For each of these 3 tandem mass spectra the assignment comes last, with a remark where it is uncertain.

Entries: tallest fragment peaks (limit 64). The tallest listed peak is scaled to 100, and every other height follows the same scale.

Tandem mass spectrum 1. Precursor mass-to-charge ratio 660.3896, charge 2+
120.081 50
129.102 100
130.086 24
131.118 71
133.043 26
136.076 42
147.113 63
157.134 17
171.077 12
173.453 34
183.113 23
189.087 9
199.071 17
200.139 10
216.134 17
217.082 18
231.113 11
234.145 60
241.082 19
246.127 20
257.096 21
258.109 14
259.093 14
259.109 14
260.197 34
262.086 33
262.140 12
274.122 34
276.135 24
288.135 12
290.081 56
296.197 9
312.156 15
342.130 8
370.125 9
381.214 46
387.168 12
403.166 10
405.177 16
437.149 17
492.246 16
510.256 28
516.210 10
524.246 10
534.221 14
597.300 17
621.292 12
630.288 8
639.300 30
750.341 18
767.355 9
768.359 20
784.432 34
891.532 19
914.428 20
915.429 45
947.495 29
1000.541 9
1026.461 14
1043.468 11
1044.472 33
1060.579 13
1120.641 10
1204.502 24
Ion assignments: 129.102 y1-H2O | 130.086 y1-NH3 | 136.076 immonium Y | 147.113 y1 | 183.113 b2-NH3 | 200.139 b2 | 260.197 y2 | 784.432 b8 | 891.532 y8 | 947.495 b9 | 1060.579 b10 | 1120.641 y10
Peptide call: KATQGLANYIIK
P(correct): 0.99
Alternative assignments: none found
Likely interfering peptide: IC(+57.02)EFQEEFSK, 2+, precursor 658.80. Ions: 234.145 y2 | 274.122 b2 | 381.214 y3 | 403.166 b3 | 510.256 y4 | 639.300 y5 | 767.355 y6 | 914.428 y7 | 1043.468 y8

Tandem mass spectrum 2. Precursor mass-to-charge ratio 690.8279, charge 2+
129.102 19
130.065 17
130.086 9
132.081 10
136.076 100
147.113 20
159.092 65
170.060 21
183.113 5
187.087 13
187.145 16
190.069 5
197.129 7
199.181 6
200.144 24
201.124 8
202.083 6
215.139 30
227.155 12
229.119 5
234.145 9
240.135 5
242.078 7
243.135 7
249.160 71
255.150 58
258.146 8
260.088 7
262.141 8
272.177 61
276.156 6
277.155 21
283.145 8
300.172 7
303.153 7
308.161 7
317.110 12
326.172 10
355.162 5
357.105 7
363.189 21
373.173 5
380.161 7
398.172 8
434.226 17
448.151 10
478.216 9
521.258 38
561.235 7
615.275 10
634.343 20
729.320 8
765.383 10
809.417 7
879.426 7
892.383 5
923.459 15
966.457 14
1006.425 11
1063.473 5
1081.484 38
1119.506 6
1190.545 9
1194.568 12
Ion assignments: 129.102 y1-H2O | 130.086 y1-NH3 | 147.113 y1 | 159.092 immonium W | 258.146 y2-H2O | 272.177 a2 | 276.156 y2 | 300.172 b2 | 317.110 int DSN | 363.189 y3 | 434.226 y4 | 448.151 int DSNM | 521.258 y5 | 634.343 y6 | 765.383 y7 | 879.426 y8 | 966.457 y9 | 1063.473 y10-H2O | 1081.484 y10 | 1194.568 y11
Peptide call: WLDSNMLSASEK
P(correct): 0.99
Alternative assignments: none found

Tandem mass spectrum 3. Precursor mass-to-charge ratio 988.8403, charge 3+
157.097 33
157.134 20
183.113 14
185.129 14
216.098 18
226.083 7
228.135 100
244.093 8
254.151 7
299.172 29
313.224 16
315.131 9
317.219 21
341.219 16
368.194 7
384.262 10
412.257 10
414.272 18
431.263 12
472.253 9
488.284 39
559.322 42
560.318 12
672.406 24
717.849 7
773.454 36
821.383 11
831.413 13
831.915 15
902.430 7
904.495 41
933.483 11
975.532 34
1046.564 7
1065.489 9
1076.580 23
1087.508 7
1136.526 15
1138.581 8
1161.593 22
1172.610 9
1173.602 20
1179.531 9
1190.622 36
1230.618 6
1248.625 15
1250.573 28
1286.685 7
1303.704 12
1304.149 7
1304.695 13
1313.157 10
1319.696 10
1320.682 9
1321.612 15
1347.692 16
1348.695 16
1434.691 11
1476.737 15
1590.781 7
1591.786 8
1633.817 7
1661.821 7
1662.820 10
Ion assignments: 157.097 b2 | 157.134 int AI-CO | 185.129 int AI | 216.098 int NT | 226.083 int EN-H2O | 228.135 b3 | 244.093 int EN | 299.172 int NAL | 313.224 a4 | 315.131 int ENA | 317.219 y3 | 341.219 b4 | 384.262 a5 | 412.257 b5 | 431.263 y4 | 472.253 int DSRL | 488.284 y5 | 559.322 y6 | 672.406 y7 | 773.454 y8 | 831.413 b16++ | 831.915 b16++ iso1 | 904.495 y9 | 933.483 b9 | 975.532 y10 | 1046.564 b10 | 1076.580 y11 | 1161.593 b11 | 1172.610 y12-H2O | 1173.602 y12-NH3 | 1190.622 y12 | 1230.618 b12-H2O | 1248.625 b12 | 1286.685 y13-NH3 | 1303.704 y13 | 1304.149 y25-NH3++ | 1319.696 a13 | 1347.692 b13 | 1348.695 b13 iso1 | 1476.737 b14 | 1590.781 b15 | 1591.786 b15 iso1 | 1633.817 a16 | 1661.821 b16 | 1662.820 b16 iso1
Peptide call: GVAIAYDSRLDSVENALNTAMTLAGNGIK
P(correct): 0.50
Alternative assignments: GVAIAYDSRLDSVENAINTAMTLAGNGIK (0.50)
Mass alone cannot separate the I and L versions.

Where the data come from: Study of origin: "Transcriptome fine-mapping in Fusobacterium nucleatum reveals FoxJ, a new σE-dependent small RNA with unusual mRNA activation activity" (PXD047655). Species of origin: Fusobacterium nucleatum subsp. nucleatum ATCC 23726. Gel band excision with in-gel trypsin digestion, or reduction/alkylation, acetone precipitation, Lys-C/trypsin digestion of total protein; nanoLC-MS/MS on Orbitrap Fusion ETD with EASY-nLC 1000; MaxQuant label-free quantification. For digestion, trypsin was used. Precursors were fragmented using HCD; instrument: Orbitrap Fusion.